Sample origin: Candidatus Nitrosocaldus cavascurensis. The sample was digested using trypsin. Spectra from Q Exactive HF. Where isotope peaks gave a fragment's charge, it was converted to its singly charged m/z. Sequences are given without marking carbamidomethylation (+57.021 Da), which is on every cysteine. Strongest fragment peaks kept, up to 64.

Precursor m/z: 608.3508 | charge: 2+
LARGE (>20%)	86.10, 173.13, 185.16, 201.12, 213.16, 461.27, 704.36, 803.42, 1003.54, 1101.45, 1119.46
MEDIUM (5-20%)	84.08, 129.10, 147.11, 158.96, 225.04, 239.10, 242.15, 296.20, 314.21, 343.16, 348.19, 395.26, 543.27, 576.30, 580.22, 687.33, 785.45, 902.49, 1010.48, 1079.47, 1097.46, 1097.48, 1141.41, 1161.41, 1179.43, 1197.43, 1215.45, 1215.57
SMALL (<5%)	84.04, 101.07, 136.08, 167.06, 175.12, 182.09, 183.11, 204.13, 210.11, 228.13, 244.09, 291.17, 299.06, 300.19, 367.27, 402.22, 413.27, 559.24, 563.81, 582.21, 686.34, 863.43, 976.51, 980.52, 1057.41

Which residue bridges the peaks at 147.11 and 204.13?
The two peaks differ by 57.02; this matches glycine (G), residue mass 57.02.

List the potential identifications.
{"LVTVVQDIGSGK": "secure, 99%"}

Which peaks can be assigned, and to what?
84.04 [immonium Q-NH3]; 84.08 [immonium K-NH3]; 86.10 [immonium L/I]; 101.07 [immonium Q]; 129.10 [y1-H2O+]; 147.11 [y1+]; 173.13 [internal VT-CO]; 183.11 [internal VT-H2O]; 185.16 [a2+]; 201.12 [internal VT]; 204.13 [y2+]; 213.16 [b2+]; 228.13 [internal VQ]; 244.09 [internal QD]; 291.17 [y3+]; 296.20 [b3-H2O+]; 300.19 [internal VTV]; 314.21 [b3+]; 343.16 [internal VQD]; 348.19 [y4+]; 395.26 [b4-H2O+]; 402.22 [y8++]; 413.27 [b4+]; 461.27 [y5+]; 576.30 [y6+]; 686.34 [y7-H2O+]; 687.33 [y7-NH3+]; 704.36 [y7+]; 803.42 [y8+]; 902.49 [y9+]; 1003.54 [y10+]